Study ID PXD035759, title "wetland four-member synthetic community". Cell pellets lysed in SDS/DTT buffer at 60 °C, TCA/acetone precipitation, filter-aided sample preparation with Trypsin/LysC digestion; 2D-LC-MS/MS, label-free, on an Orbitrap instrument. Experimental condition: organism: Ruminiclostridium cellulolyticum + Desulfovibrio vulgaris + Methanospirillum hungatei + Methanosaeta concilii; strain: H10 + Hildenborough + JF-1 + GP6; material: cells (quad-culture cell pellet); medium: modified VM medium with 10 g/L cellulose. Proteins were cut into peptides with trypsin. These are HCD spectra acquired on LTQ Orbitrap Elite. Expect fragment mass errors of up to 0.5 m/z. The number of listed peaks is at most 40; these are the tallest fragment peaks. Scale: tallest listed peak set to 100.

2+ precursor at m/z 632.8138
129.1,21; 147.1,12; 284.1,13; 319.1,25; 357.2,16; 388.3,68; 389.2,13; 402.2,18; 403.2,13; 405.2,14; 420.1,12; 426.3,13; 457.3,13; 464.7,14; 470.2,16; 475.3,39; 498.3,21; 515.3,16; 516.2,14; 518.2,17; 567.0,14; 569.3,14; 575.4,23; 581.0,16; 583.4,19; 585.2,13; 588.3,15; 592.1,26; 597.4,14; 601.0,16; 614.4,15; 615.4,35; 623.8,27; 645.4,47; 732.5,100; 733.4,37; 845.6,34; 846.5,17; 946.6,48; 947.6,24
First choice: NGM(+15.99)TLSGLSPSGK - high
Chemical formula: C51H89N15O20S
Theoretical neutral mass: 1263.6129 Da
Precursor mass error: +0.1 ppm
Bonds covered: 8 of 12
Observed mass: 1263.613 Da
Residues whose order the peaks leave open: N1-M3, P10-G12
Peak annotations:
129.1,21 <y1-H2O>; 147.1,12 <y1>; 284.1,13 <?>; 319.1,25 <b3>; 357.2,16 <?>; 388.3,68 <y4>; 389.2,13 <y4 iso1>; 402.2,18 <b4-H2O>; 403.2,13 <?>; 405.2,14 <?>; 420.1,12 <b4>; 426.3,13 <?>; 457.3,13 <y5-H2O>; 464.7,14 <?>; 470.2,16 <?>; 475.3,39 <y5>; 498.3,21 <?>; 515.3,16 <b5-H2O>; 516.2,14 <?>; 518.2,17 <?>; 567.0,14 <?>; 569.3,14 <?>; 575.4,23 <?>; 581.0,16 <?>; 583.4,19 <?>; 585.2,13 <?>; 588.3,15 <y6>; 592.1,26 <?>; 597.4,14 <?>; 601.0,16 <?>; 614.4,15 <?>; 615.4,35 <?>; 623.8,27 <prec-H2O^2+>; 645.4,47 <y7>; 732.5,100 <y8>; 733.4,37 <y8 iso1>; 845.6,34 <y9>; 846.5,17 <y9 iso1>; 946.6,48 <y10>; 947.6,24 <y10 iso1>